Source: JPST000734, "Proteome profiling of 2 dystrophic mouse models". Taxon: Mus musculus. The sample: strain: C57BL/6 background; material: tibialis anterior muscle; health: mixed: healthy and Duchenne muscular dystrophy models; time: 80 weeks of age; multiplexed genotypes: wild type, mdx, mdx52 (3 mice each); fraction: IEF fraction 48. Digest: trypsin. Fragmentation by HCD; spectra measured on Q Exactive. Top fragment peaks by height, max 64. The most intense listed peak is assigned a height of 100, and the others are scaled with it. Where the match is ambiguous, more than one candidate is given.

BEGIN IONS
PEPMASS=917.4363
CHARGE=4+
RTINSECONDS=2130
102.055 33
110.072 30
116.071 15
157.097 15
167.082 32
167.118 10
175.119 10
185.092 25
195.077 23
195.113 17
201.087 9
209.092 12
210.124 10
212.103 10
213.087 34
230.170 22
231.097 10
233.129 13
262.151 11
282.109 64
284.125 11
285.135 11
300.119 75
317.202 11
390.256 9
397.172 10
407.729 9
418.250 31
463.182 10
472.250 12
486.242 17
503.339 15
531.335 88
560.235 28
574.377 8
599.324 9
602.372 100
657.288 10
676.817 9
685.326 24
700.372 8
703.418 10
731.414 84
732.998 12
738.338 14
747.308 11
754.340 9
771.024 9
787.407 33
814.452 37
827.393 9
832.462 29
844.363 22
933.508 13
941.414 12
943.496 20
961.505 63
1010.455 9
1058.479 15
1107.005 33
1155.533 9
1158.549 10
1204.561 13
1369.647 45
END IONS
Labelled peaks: 175.12 is y1; 262.15 is y2; 486.24 is y4; 599.32 is y5; 700.37 is y6; 787.41 is y7; 1158.55 is y10; 1369.65 is y12; 685.33 is y12^2; 827.39 is y14^2; 1058.48 is y18^2; 1107.01 is y19^2; 738.34 is y19^3; 1155.53 is y20^2; 317.20 is b1; 418.25 is b2; 531.34 is b3; 602.37 is b4; 731.41 is b5; 832.46 is b6; 961.51 is b7; 676.82 is y12-17^2; 814.45 is b6-18; 943.50 is b7-18; 390.26 is a2; 503.34 is a3; 574.38 is a4; 703.42 is a5; 933.51 is a7; 157.10 is PS-28 internal; 167.08 is PS-18 internal; 167.12 is PP-28 internal; 185.09 is PS internal; 195.11 is PP internal; 201.09 is AE internal; 212.10 is PN internal; 213.09 is DP internal; 231.10 is ET internal; 282.11 is PSD-18 internal; 285.14 is FH internal; 300.12 is PSD internal; 397.17 is PSDP internal; 463.18 is PYSD internal; 560.24 is PPYSD internal; 657.29 is PPPYSD internal; 747.31 is PYSDFH internal; 102.06 is imm(E); 110.07 is imm(H); 230.17 is intact tag
Candidate sequences: {"[+229.1629]-STLAETEPSDPPPPYSDFHPNNQESTLSHSR": "99%"}
Chemical formula: C155[13C]4H237N42[15N]O57
Calculated monoisotopic mass: 3665.7073 Da
Mass error: +2.4 ppm
Bonds covered: 19 of 30
Protein match: BRISC complex subunit Abraxas 2 (Abraxas2, Q3TCJ1)
Species: Mus musculus
Measured neutral mass: 3665.716 Da
Stretches of unproven order: P8-P11, P14-D17, F18-H19, P20-N21, N22-E24, S28-H29